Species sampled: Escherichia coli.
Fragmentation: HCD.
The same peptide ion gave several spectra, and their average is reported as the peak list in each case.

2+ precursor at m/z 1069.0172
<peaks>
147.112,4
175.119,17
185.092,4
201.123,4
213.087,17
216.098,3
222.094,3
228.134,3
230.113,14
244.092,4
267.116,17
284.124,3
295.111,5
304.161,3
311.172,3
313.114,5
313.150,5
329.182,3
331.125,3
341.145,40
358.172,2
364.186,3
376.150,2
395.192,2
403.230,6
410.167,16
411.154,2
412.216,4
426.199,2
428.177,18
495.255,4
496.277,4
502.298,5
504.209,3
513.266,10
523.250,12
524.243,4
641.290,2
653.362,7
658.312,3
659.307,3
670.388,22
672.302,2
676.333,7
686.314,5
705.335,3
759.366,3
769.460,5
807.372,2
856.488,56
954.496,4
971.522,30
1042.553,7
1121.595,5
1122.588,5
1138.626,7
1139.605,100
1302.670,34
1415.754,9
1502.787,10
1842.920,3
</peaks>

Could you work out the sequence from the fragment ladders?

The 2+ precursor at m/z 1069.0172 corresponds to a neutral mass of 2136.020 Da.

y series | from C-terminus | start H2O + H+ (19.018):
y1 175.119: +156.101 = R
y2 304.161: +129.042 = E
y3 403.230: +99.069 = V
y4 502.298: +99.068 = V
y6 670.388: +168.090 = a gap (could be A + P, in either order)
y7 769.460: +99.072 = V
y8 856.488: +87.028 = S
y9 971.522: +115.034 = maybe D
y10 1042.553: +71.031 = A
y11 1139.605: +97.052 = P
y12 1302.670: +163.065 = Y
y13 1415.754: +113.084 = L/I
y14 1502.787: +87.033 = S
y 1842.920: +340.133 = a gap, left open
Subtracting the last y ion from MH+: 294.11 = a gap (could be F + M(+15.99), or M + Y, in either order)

Putting the steps together: [gap 294.11][gap 340.133]SLYPA[gap 115.034]SV[gap 168.090]VVER. This is not a full sequence. Leu and Ile weigh the same, so both are written L.

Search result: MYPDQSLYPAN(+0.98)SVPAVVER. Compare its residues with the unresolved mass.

- MY: calculated 294.104, observed 294.11
- PDQ: calculated 340.138, observed 340.133
- N(+0.98): calculated 115.027, observed 115.034
- PA: calculated 168.090, observed 168.090
Peptide mass: 2136.020 Da (calculated).

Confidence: 0.99
Peak labels:
- 175.12: y1+
- 185.09: int PD-CO
- 201.12: int SL
- 213.09: int PD
- 216.10: int QS
- 244.09: int DQ
- 267.12: a2+
- 284.12: int PAN(+0.98)
- 295.11: b2+
- 304.16: y2+
- 311.17: int QSL-H2O
- 313.11: int DQS-H2O
- 329.18: int QSL
- 331.13: int DQS
- 341.15: int PDQ
- 364.19: int SLY
- 376.15: int YPD
- 403.23: y3+
- 428.18: int PDQS
- 496.28: int PAVVE
- 502.30: y4+
- 504.21: int YPDQ
- 513.27: y10-NH3++
- 653.36: y6-NH3+
- 670.39: y6+
- 769.46: y7+
- 856.49: y8+
- 954.50: y9-NH3+
- 971.52: y9+
- 1042.55: y10+
- 1121.60: y11-H2O+
- 1122.59: y11-NH3+
- 1139.61: y11+
- 1302.67: y12+
- 1415.75: y13+
- 1502.79: y14+
- 1842.92: y17+